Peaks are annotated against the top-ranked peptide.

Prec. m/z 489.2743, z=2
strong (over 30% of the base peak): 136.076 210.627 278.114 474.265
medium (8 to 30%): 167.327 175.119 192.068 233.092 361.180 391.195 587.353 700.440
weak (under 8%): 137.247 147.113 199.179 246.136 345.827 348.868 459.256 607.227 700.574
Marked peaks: 175.119 y(1), 361.180 y(3), 474.265 y(4), 587.353 y(5), 700.440 y(6), 278.114 b(2), 391.195 b(3), 136.076 imm Y
Proposed sequence: YNLLIGER [0.99]
Modifications: none
Elemental formula: C44H72N12O13
Calculated monoisotopic mass: 976.5342 Da
Bonds covered: 5 of 7
Measured neutral mass: 976.534 Da
Residues the ladder does not order: Y1-N2, G6-E7

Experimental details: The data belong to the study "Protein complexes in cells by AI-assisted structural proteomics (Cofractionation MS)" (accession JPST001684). Taxon: Bacillus subtilis subsp. subtilis str. 168. Experimental condition: strain: 168. Digest: trypsin. Instrument for these spectra: Q Exactive.